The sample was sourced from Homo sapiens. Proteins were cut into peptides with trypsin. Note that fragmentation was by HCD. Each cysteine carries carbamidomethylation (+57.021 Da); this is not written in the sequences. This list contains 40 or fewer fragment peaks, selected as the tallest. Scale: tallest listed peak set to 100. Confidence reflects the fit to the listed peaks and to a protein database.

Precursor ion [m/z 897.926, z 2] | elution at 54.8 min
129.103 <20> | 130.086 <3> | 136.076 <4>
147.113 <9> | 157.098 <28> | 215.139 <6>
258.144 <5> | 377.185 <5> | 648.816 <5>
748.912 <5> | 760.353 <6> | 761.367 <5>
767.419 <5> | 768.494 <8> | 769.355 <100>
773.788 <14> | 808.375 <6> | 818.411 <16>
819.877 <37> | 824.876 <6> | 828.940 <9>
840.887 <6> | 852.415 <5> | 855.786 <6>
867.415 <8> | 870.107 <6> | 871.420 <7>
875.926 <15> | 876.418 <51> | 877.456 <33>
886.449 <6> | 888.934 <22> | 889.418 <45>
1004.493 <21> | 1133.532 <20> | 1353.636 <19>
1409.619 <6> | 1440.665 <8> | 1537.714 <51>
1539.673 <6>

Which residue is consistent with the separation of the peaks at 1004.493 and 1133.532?
The peaks are 129.039 apart, matching glutamate (E) with residue mass 129.043.

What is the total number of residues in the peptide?
Peptide length = 15 residues.

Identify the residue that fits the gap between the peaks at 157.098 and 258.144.
Measured gap 101.046 versus residue mass 101.048: a match to threonine (T).

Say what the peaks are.
y1 = 147.113, y7 = 818.411, y8 = 1004.493, y9 = 1133.532, y11 = 1353.636, y12 = 1440.665, y13 = 1537.714, y13(2+) = 769.355, y14(2+) = 819.877, b1 = 157.098, b2 = 258.144, b14(2+) = 824.876, y1-17 = 130.086, y13-18(2+) = 760.353, a1 = 129.103, p-18(2+) = 888.934, p-17(2+) = 889.418, immonium Y = 136.076

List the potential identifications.
(+43.01)-LTPSGYEWGRQNTDK - high